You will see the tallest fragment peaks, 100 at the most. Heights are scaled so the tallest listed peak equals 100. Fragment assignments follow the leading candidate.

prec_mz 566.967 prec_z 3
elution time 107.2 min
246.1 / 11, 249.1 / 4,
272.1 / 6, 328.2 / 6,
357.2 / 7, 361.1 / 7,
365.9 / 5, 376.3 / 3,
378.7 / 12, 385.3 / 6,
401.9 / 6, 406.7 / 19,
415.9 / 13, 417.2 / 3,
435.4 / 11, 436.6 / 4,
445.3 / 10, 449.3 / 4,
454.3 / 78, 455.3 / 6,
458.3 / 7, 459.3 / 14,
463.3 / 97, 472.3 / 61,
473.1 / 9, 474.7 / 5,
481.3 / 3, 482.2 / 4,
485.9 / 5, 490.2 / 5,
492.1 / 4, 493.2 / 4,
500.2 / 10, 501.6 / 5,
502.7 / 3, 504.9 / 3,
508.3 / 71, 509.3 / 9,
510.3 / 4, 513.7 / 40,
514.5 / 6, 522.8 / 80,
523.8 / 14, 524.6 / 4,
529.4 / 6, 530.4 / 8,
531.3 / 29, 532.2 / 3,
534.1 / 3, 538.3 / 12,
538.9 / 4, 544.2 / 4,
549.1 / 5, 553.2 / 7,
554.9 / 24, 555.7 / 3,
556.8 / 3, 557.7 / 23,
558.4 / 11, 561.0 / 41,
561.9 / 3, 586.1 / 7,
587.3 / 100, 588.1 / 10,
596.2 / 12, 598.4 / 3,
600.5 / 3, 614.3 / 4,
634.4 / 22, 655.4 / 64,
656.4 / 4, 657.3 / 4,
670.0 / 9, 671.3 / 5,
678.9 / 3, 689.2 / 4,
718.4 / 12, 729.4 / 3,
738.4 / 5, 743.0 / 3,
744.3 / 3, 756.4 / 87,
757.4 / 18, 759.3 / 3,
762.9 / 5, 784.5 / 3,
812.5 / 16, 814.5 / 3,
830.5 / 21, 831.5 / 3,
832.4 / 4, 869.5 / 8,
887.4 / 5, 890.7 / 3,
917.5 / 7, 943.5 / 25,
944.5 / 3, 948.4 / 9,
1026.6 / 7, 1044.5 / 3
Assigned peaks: 246.1 = y2, 361.1 = y3, 508.3 = y4, 655.4 = y5, 756.4 = y6, 378.7 = y6++, 869.5 = y7, 435.4 = y7++, 485.9 = y8++, 678.9 = y11++, 729.4 = b4, 830.5 = b5, 415.9 = b5++, 943.5 = b6, 472.3 = b6++, 1044.5 = b7, 522.8 = b7++, 596.2 = b8++, 454.3 = b2-NH3, 812.5 = b5-H2O, 463.3 = b6-H2O++, 513.7 = b7-H2O++, 587.3 = b8-H2O++, 718.4 = b10-H2O++, 670.0 = b9++ or y11-H2O++, 561.0 = precursor-H2O+++, 455.3 = b2-NH3 isotope, 509.3 = y4 isotope, 656.4 = y5 isotope, 757.4 = y6 isotope, 831.5 = b5 isotope, 944.5 = b6 isotope
Top hit: (tmt)-LQEETITFFDAR (99%)
PTMs: a TMT 6/10/11-plex tag on the N-terminus
Calculated monoisotopic mass: 1697.8827 Da
Protein: Protein AHNAK2 (AHNAK2, Q8IVF2)
Protein positions: 5726-5737
Protein's organism: Homo sapiens
Observed mass: 1697.879 Da
Stretches of unproven order: Q2-E4, A11-R12

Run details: The sample is from Homo sapiens. Conditions of this sample: fraction: 2. Digestion of the proteins employed trypsin. These are CID spectra acquired on Orbitrap Fusion Lumos. MS2 resolution: low (0.5 m/z tolerance).